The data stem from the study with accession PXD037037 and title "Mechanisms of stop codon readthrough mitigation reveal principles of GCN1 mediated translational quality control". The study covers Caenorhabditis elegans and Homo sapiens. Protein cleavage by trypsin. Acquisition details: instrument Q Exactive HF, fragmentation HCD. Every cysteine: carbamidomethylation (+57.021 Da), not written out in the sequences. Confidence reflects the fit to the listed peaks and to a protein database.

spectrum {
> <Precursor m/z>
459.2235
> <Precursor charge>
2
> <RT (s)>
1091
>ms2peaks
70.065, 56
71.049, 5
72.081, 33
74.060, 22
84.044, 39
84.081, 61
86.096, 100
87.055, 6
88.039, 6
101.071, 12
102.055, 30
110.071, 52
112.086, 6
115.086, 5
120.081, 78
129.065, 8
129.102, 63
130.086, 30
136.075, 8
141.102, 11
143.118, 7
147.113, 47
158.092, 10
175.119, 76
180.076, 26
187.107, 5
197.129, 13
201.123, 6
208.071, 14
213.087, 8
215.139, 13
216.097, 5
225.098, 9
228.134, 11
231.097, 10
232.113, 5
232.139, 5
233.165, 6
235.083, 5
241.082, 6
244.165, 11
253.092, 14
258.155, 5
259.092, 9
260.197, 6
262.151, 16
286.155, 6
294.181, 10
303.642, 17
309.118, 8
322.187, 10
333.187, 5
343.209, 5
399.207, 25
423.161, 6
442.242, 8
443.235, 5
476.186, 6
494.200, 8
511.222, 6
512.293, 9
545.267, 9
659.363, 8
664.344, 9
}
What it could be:
  EEFIHSR, 0.90
Mods: none
Chemical formula: C40H60N12O13
Monoisotopic mass: 916.4403 Da
Explained intensity: 42%
Bond coverage: 5 of 6
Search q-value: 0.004
Protein match: Cytochrome c oxidase assembly factor 8 (COA8, Q96IL0)
Measured neutral mass: 916.432 Da
Assigned peaks: immonium L/I 86.096, immonium F 120.081, y1 175.119, immonium H 110.071, immonium E-H2O 84.044, a1 102.055, y3 399.207, y2 262.151, a2 231.097, y1-NH3 158.092, b2 259.092, y4 512.293, y5 659.363, immonium R-NH3 112.086, b2-H2O 241.082